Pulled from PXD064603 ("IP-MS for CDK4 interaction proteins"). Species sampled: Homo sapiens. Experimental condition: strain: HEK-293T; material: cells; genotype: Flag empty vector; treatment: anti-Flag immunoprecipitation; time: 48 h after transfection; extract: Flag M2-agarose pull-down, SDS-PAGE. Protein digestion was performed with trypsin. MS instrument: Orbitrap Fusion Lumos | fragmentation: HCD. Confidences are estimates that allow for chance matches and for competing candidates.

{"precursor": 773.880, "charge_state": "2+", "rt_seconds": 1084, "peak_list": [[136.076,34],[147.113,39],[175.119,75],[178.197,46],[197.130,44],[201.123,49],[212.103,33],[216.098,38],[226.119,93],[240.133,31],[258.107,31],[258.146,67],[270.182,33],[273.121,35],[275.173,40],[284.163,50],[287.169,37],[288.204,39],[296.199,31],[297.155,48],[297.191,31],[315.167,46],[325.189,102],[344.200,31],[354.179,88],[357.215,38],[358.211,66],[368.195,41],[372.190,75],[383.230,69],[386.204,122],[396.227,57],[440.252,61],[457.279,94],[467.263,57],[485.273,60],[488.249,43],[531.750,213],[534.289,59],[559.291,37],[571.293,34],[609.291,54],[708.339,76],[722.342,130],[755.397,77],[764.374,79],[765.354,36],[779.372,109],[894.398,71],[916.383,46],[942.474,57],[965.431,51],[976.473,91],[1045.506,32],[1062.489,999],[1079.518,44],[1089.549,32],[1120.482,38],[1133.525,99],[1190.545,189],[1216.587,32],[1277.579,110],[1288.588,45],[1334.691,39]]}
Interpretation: VGLSGAPADAC[Propionamide]STAQK (good, 90%)
Modifications: propionamide on C11
Chemical formula: C63H107N19O24S
Calculated monoisotopic mass: 1545.7457 Da
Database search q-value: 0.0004
Source protein: N-acylneuraminate cytidylyltransferase (CMAS, Q8NFW8)
Observed mass: 1545.745 Da
Assigned peaks:
147.113,y1
201.123,int(LS)
216.098,int(SGA)
226.119,int(GAP)
240.133,int(APA)
258.107,int(ADA)
258.146,y2-NH3
270.182,b3
275.173,y2
297.155,int(GAPA)
315.167,int(GLSG)
357.215,b4
396.227,b5-H2O
457.279,a6
467.263,b6-H2O
485.273,b6
531.750,y10²⁺
534.289,y5
708.339,y6
779.372,y7
894.398,y8
965.431,y9
1062.489,y10
1133.525,y11
1190.545,y12
1277.579,y13